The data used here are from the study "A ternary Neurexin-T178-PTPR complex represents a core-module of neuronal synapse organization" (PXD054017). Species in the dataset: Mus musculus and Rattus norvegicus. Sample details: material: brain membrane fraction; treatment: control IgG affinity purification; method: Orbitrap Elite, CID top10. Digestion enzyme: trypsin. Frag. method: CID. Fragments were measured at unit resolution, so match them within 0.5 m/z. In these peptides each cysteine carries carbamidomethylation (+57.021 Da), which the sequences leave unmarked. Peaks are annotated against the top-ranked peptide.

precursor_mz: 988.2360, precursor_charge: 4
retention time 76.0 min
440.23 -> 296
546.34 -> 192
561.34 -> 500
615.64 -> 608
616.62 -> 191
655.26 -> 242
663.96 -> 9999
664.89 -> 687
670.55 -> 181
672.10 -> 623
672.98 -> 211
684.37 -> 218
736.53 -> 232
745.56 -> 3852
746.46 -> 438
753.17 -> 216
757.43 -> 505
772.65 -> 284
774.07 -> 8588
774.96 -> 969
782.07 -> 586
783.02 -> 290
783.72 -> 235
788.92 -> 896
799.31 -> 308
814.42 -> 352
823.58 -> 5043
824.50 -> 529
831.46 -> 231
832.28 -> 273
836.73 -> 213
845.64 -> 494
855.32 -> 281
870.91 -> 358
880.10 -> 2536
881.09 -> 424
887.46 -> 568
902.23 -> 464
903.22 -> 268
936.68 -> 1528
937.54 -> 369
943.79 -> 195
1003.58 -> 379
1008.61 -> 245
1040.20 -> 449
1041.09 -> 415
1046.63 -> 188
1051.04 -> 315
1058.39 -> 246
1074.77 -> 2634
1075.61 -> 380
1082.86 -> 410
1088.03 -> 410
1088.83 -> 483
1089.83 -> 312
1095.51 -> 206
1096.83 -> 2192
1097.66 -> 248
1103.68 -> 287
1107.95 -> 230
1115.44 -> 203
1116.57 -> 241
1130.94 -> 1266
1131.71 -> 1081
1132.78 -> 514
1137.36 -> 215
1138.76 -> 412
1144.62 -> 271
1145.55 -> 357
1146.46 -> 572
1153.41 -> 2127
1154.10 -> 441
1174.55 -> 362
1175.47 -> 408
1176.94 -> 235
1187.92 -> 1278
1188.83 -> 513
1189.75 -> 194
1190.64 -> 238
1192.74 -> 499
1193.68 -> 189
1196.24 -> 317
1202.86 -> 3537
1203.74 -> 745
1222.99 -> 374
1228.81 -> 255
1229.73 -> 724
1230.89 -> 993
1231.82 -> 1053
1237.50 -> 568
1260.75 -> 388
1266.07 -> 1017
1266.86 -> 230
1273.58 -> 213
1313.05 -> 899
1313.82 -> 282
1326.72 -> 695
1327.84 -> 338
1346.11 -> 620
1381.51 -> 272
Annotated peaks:
440.23 → y3
684.37 → y5
799.31 → y6
1326.72 → y10
663.96 → y10²⁺
745.56 → y11²⁺
774.07 → y12²⁺
823.58 → y13²⁺
880.10 → y14²⁺
936.68 → y15²⁺
1074.77 → y17²⁺
1187.92 → y19²⁺
1266.07 → y21²⁺
561.34 → b5
757.43 → b7
1003.58 → b9
788.92 → b14²⁺
1096.83 → b19²⁺
1153.41 → b20²⁺
1202.86 → b21²⁺
1230.89 → b22²⁺
1313.05 → b23²⁺
1130.94 → y18²⁺ or y28³⁺
1327.84 → y10 M+1
Candidate peptides:
1. DPYGKPVDMWACGVILYILLVGYPPFWDEDQHR (0.99)
Monoisotopic mass: 3948.9008 Da | Error: +3.6 ppm | Bond coverage: 15 of 32 | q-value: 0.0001